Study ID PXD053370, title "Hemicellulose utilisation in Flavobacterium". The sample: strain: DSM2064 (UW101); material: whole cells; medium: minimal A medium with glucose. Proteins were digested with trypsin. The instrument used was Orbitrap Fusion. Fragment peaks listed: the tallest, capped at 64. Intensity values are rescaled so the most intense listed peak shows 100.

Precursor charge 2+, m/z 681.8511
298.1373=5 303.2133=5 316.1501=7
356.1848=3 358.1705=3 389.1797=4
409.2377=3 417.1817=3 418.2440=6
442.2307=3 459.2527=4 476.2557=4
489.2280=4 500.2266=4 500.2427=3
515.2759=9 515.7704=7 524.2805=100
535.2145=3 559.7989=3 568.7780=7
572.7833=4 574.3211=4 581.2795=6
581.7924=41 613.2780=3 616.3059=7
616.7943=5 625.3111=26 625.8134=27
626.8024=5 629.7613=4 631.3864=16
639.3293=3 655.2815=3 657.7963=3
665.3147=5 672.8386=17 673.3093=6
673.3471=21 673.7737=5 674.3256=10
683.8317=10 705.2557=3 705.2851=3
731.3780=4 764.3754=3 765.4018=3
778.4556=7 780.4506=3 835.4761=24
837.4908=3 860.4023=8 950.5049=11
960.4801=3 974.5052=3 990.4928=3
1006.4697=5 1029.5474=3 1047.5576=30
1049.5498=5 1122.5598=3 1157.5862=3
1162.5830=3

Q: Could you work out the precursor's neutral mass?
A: 1361.688 Da, obtained as 2 × (m/z − 1.00728).

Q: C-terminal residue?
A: The residue is lysine (K).

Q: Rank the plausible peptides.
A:
* ISDPDGFTNLRK [0.99]

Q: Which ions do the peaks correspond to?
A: 524.2805: y9++, 581.7924: y10++, 1047.5576: y9+, 625.8134: y11++ 13C, 625.3111: y11++, 835.4761: y7+, 631.3864: y5+, 950.5049: y8+, 515.2759: y9-H2O++, 316.1501: b3+, 515.7704: y9-NH3++, 778.4556: y6+, 616.3059: y11-H2O++, 418.2440: y7++, 303.2133: y2+, 298.1373: b3-H2O+, 616.7943: y11-NH3++, 1162.5830: y10+, 1029.5474: y9-H2O+, 409.2377: y7-H2O++